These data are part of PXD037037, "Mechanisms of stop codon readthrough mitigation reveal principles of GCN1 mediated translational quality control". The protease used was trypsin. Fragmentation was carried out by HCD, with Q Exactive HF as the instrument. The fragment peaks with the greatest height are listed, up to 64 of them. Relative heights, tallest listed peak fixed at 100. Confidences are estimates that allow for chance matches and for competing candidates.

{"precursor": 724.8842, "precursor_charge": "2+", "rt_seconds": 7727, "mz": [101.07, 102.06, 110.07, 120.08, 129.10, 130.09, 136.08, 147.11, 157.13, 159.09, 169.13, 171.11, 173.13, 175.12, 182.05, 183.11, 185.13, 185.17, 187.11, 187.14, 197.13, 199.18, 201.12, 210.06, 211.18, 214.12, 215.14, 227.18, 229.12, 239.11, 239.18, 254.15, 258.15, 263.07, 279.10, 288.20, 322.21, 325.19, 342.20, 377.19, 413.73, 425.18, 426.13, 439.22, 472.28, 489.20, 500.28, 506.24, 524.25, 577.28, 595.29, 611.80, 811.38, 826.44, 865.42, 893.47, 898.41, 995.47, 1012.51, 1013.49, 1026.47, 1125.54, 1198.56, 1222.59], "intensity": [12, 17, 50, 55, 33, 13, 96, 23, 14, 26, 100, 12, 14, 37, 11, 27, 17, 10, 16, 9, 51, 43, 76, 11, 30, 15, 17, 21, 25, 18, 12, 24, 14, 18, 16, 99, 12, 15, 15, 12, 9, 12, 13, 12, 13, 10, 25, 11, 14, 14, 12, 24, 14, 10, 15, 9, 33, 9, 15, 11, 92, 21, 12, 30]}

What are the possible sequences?
1. ILPVGASSFAEAMR, 99%

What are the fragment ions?
mz,ion
102.06,immonium E
120.08,immonium F
175.12,y1
199.18,a2
227.18,b2
254.15,PVG internal
325.19,PVGA internal
377.19,y3
506.24,y4
577.28,y5
611.80,y12(2+)
811.38,y7
898.41,y8
1026.47,y10
1125.54,y11
1222.59,y12

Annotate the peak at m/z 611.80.
The peak at m/z 611.80 is y12(2+): the last 12 residues (PVGASSFAEAMR), charge 2+.

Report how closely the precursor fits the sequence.
The computed m/z is 724.8819; the error is therefore +3.1 ppm.